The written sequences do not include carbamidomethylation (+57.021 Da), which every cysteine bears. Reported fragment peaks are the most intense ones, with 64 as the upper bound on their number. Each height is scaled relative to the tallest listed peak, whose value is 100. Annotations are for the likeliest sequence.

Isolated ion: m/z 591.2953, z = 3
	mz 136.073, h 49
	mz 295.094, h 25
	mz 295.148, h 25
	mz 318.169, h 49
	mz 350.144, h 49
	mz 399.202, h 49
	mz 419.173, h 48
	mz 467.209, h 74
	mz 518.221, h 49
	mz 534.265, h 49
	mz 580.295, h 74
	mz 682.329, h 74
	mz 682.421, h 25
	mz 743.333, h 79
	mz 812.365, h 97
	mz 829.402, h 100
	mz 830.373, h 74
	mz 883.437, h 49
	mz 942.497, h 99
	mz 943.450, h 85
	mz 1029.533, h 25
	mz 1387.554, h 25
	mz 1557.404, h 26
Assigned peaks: 829.402 y6+; 942.497 y7+; 1029.533 y8+; 743.333 b7+; 830.373 b8+; 943.450 b9+; 812.365 b8-H2O+
Assignment: NALDLESSICFSLFR - 0.60
Observed mass: 1770.864 Da

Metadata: Protease used: trypsin.